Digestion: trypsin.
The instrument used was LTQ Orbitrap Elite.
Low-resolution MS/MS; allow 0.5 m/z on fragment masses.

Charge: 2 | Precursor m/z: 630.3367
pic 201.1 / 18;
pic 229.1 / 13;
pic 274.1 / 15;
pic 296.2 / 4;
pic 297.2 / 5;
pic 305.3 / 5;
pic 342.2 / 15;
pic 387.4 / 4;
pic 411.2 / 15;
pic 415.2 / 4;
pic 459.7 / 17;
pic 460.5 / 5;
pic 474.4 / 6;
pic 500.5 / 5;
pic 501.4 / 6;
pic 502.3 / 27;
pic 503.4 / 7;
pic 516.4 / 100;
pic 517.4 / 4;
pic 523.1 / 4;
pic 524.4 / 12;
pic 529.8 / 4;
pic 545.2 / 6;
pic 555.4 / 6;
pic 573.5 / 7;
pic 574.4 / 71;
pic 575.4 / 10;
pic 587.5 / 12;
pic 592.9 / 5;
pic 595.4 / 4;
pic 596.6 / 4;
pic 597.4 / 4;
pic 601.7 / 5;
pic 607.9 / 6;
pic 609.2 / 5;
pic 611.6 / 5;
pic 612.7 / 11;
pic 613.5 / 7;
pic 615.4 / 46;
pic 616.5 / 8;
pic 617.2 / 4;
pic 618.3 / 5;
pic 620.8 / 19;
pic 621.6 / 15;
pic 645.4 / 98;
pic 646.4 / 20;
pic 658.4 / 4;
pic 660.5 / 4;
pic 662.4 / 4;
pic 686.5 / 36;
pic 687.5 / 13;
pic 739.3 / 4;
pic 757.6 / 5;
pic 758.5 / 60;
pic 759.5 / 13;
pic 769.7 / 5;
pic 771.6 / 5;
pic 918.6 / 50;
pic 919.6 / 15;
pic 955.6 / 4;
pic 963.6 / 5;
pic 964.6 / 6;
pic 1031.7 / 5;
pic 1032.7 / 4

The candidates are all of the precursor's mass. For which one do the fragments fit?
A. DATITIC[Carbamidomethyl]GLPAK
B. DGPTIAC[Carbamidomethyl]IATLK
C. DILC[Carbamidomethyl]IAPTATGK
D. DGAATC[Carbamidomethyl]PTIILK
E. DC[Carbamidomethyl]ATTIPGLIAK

C

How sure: 0.99
Peak identities: a2 at 201.1, b2 at 229.1, y3 at 305.3, b3 at 342.2, y9²⁺ at 459.7, b4 at 502.3, b4 isotope at 503.4, y10²⁺ at 516.4, y6 at 574.4, y6 isotope at 575.4, a5 at 587.5, b5 at 615.4, b5 isotope at 616.5, y7 at 645.4, y7 isotope at 646.4, a6 at 658.4, b6 at 686.5, b6 isotope at 687.5, y8 at 758.5, y8 isotope at 759.5, y9 at 918.6, y9 isotope at 919.6, b9 at 955.6, y10 at 1031.7